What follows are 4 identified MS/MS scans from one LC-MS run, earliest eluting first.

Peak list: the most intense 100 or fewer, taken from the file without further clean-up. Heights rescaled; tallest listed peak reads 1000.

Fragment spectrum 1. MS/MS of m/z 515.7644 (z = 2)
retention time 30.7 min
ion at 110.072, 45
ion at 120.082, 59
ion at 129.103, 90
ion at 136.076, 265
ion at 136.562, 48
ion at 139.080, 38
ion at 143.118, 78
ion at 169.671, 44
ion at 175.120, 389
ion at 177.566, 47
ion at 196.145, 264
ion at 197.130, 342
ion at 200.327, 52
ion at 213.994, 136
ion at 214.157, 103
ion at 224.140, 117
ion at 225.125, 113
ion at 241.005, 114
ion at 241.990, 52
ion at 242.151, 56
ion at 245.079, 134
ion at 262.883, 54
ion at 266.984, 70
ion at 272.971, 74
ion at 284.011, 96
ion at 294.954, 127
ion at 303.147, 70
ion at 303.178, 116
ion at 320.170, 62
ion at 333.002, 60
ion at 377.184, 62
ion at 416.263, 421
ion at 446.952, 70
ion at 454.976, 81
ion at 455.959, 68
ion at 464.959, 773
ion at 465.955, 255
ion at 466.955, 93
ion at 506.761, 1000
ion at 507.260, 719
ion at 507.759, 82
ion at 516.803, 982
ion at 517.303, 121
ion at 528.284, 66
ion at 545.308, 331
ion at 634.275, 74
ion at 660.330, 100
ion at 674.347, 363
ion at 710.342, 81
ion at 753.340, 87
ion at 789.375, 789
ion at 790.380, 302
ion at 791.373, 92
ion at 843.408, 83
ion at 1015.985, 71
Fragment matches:
mz,ion
175.120,y1
303.178,y2
416.263,y3
545.308,y4
674.347,y5
789.375,y6
242.151,b2
528.284,y4-NH3
224.140,b2-H2O
225.125,b2-NH3
710.342,b6-H2O
214.157,a2
506.761,precursor-H2O^2
245.079,internal N[+0.9840]E
507.260,precursor-H2O^2 13C
507.759,precursor-H2O^2 13C2
790.380,y6 13C
Best hit: QLN[+0.9840]EELQR, high, 99%
Protein: 1-phosphatidylinositol 3-phosphate 5-kinase (PIKFYVE, Q9Y2I7) | Residues: 95-102 | Taxon: Homo sapiens

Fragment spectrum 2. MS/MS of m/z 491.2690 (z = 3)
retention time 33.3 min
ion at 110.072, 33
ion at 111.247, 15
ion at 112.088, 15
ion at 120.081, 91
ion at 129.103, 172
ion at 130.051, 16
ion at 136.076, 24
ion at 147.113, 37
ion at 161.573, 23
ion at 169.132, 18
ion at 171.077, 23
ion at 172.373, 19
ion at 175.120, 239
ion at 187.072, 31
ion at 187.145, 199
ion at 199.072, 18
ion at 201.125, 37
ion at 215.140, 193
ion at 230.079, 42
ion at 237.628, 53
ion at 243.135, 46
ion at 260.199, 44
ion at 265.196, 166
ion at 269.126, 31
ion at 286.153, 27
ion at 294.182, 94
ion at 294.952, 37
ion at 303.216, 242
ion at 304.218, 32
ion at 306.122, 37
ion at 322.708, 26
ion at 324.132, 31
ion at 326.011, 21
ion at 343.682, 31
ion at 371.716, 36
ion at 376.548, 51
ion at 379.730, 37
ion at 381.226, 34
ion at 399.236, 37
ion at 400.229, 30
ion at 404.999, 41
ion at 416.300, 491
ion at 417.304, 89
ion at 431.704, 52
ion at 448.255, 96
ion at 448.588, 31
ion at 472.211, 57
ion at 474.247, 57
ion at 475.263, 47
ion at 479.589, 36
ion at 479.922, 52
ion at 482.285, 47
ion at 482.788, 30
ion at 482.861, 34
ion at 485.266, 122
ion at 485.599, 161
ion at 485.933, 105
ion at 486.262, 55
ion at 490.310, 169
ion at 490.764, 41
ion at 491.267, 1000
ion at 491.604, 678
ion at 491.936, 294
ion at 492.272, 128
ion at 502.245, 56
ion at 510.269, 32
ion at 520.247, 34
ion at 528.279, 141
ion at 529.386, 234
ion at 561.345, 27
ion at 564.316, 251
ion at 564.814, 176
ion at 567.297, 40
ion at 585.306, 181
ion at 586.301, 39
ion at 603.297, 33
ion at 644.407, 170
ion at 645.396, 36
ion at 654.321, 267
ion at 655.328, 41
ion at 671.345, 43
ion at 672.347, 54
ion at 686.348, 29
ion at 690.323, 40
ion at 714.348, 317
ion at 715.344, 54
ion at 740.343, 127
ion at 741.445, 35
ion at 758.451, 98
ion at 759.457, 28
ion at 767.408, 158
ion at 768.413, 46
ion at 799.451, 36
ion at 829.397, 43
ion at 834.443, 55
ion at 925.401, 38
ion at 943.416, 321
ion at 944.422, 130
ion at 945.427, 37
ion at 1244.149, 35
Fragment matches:
mz,ion
175.120,y1
303.216,y2
416.300,y3
529.386,y4
265.196,y4^2
644.407,y5
322.708,y5^2
758.451,y6
379.730,y6^2
448.255,y11^3
286.153,b2
399.236,b3
528.279,b4
585.306,b5
714.348,b6
943.416,b8
472.211,b8^2
269.126,b2-NH3
381.226,b3-H2O
510.269,b4-H2O
567.297,b5-H2O
925.401,b8-H2O
520.247,b9-NH3^2
686.348,a6
485.266,precursor-H2O^3
485.599,precursor-NH3^3
491.267,precursor^3
187.072,internal EG
215.140,internal LE-CO
230.079,internal ND
243.135,internal LE
112.088,immonium R-NH3
304.218,y2 13C
417.304,y3 13C
448.588,y11^3 13C
485.933,precursor-NH3^3 13C
491.604,precursor^3 13C
491.936,precursor^3 13C2
492.272,precursor^3 13C3
759.457,y6 13C
944.422,b8 13C
945.427,b8 13C2
Best hit: ERLEGENDLLKR, high, 99%
Protein: Calcium-binding and coiled-coil domain-containing protein 2 (CALCOCO2, Q13137) | Residues: 329-340 | Taxon: Homo sapiens

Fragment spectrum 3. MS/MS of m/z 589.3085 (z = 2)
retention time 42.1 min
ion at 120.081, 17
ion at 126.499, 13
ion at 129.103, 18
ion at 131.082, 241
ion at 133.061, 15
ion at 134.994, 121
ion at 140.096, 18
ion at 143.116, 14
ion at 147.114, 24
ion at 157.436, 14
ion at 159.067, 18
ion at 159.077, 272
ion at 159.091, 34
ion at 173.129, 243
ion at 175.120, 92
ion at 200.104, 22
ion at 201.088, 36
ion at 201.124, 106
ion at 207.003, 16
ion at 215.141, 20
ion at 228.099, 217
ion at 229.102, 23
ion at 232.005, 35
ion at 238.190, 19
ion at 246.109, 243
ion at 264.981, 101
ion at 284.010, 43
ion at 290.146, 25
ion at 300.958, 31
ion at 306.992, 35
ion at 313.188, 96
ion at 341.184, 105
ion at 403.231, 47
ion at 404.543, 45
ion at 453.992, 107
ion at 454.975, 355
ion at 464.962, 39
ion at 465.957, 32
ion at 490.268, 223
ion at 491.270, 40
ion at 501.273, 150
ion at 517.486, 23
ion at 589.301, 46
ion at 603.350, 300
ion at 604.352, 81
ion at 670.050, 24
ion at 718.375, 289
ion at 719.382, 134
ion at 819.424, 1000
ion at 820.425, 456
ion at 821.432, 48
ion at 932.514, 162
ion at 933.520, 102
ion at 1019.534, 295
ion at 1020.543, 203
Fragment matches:
mz,ion
175.120,y1
290.146,y2
403.231,y3
490.268,y4
603.350,y5
718.375,y6
819.424,y7
932.514,y8
1019.534,y9
159.077,b2
246.109,b3
501.273,y9-H2O^2
228.099,b3-H2O
341.184,b4-H2O
131.082,a2
173.129,internal SI-CO
201.124,internal SI
215.141,internal IT
229.102,b3-H2O 13C
491.270,y4 13C
604.352,y5 13C
719.382,y6 13C
820.425,y7 13C
821.432,y7 13C2
933.520,y8 13C
1020.543,y9 13C
Best hit: SASITN[+0.9840]LSLDR, high, 99%
Protein: 1-phosphatidylinositol 3-phosphate 5-kinase (PIKFYVE, Q9Y2I7) | Residues: 305-315 | Taxon: Homo sapiens

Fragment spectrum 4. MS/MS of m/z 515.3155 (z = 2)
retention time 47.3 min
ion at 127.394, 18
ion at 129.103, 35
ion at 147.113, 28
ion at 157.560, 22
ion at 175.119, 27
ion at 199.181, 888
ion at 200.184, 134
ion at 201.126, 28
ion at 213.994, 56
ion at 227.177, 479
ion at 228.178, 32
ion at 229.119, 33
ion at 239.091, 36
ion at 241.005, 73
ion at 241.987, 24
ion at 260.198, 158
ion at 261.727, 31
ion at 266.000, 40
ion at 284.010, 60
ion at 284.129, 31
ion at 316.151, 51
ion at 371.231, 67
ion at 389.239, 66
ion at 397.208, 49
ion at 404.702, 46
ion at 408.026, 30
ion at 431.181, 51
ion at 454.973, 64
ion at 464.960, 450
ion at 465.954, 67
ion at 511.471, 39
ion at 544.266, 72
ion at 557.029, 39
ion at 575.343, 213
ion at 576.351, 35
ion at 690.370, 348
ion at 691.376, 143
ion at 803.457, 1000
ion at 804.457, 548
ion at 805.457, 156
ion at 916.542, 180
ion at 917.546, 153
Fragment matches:
mz,ion
147.113,y1
260.198,y2
389.239,y3
575.343,y5
690.370,y6
803.457,y7
916.542,y8
227.177,b2
129.103,y1-H2O
371.231,y3-H2O
199.181,a2
201.126,internal LD-CO
229.119,internal LD
316.151,internal LDS
431.181,internal DSVQ[+0.9840]
200.184,a2 13C
228.178,b2 13C
576.351,y5 13C
691.376,y6 13C
804.457,y7 13C
805.457,y7 13C2
917.546,y8 13C
Best hit: ILLDSVQ[+0.9840]LK, high, 99%
Protein: 1-phosphatidylinositol 3-phosphate 5-kinase (PIKFYVE, Q9Y2I7) | Residues: 348-356 | Taxon: Homo sapiens

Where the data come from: This sample is of Homo sapiens origin. Protease for the digest: trypsin. Peptides were fragmented with HCD.